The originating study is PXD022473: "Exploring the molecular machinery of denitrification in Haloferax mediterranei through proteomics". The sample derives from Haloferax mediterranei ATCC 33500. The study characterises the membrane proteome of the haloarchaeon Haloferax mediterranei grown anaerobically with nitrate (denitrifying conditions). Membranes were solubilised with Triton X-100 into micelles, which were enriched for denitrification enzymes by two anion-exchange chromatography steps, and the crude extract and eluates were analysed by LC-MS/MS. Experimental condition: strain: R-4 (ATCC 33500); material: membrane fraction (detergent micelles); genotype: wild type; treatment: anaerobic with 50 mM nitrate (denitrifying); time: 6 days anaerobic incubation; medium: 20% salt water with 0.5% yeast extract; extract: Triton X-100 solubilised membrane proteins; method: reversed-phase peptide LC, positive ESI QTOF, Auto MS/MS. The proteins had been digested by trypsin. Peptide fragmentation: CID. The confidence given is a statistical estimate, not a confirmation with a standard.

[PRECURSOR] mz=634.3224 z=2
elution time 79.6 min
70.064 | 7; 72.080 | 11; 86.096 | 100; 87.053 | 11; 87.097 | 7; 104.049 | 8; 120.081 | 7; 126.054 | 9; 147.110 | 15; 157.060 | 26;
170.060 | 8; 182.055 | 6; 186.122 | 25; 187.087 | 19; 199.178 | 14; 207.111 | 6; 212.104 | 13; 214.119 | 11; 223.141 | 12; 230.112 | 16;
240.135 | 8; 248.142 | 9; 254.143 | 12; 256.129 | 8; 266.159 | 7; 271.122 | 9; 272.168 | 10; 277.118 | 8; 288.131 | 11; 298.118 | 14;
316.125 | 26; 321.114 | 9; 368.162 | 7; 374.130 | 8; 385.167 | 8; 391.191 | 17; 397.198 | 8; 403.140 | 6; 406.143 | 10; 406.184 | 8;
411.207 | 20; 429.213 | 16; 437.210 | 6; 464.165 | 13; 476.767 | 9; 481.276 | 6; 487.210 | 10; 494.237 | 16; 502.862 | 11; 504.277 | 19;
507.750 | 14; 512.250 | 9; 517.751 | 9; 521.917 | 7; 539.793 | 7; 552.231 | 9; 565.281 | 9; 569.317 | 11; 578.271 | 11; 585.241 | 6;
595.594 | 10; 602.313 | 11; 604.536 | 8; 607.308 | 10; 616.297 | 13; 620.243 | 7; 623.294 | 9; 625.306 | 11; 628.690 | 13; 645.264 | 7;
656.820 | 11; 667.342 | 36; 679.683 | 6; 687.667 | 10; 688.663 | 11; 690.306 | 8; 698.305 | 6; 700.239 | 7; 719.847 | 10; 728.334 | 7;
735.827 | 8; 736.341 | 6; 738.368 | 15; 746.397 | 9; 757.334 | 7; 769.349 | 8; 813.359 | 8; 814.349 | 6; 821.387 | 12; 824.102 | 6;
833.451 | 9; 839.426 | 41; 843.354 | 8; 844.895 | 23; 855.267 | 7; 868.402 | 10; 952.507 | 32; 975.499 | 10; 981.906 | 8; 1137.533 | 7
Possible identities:
- EWLTAYLDRT | 0.99
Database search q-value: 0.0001; Protein: NosL (nosL, I3R9L0); Protein's organism: Haloferax mediterranei; Order taken from the database: E1-W2, D8-T10
What each peak is:
86.096: imm L/I
288.131: a2
298.118: b2-H2O
316.125: b2
391.191: y3
411.207: b3-H2O
429.213: b3
504.277: y4
512.250: b4-H2O
625.306: p-H2O^2
667.342: y5
738.368: y6
839.426: y7
952.507: y8